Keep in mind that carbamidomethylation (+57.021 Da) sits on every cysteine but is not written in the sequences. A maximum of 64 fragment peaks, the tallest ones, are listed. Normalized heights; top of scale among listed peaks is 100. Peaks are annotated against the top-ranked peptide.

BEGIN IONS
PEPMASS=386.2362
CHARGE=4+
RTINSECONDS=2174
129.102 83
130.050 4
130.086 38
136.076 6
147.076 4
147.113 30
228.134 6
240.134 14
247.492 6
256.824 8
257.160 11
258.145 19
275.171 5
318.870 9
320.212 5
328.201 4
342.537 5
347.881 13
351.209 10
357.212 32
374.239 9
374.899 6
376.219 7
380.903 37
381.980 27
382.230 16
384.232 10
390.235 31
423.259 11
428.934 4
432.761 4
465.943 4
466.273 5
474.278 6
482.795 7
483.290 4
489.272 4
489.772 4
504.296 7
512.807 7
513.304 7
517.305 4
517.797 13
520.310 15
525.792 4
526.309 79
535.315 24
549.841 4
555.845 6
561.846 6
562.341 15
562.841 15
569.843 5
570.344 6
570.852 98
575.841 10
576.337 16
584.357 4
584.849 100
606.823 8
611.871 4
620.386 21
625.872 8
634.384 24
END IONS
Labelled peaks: 147.113 -> y(1) +K, 275.171 -> y(2) +Q, 374.239 -> y(3) +V, 320.212 -> b(5)^2+, 256.824 -> b(6)^3+ +E, 328.201 -> b(8)^3+ +LT, 535.315 -> b(9)^2+ +S, 357.212 -> b(9)^3+, 584.849 -> b(10)^2+ +V, 390.235 -> b(10)^3+, 634.384 -> b(11)^2+ +V, 423.259 -> b(11)^3+, 465.943 -> b(12)^3+ +Q, 129.102 -> y(1)-H2O, 130.086 -> y(1)-NH3, 257.160 -> y(2)-H2O, 258.145 -> y(2)-NH3, 376.219 -> b(6)-NH3^2+, 432.761 -> b(7)-NH3^2+, 482.795 -> b(8)-H2O^2+, 483.290 -> b(8)-NH3^2+, 526.309 -> b(9)-H2O^2+, 575.841 -> b(10)-H2O^2+, 576.337 -> b(10)-NH3^2+, 625.872 -> b(11)-NH3^2+, 381.980 -> precursor-NH3^4+, 228.134 -> internal VQ, 382.230 -> precursor-NH3^4+ isotope, 466.273 -> b(12)^3+ isotope
Peptide matches:
1. GRRIRELTSVVQK (near certain)
Molecular formula: C65H120N24O19
Theoretical neutral mass: 1540.9162 Da
Matched intensity: 62%
Bond coverage: 7 of 12
Measured neutral mass: 1540.916 Da

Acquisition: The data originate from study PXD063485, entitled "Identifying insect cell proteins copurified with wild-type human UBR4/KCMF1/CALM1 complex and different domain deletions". This sample is of Trichoplusia ni origin. Conditions of this sample: strain: High Five cells; material: purified recombinant human UBR4/KCMF1/CALM1 complex with copurified insect proteins; extract: HisTrap affinity and size-exclusion purification. The enzyme used for digestion was trypsin. Data were collected with HCD fragmentation on Orbitrap Exploris 480.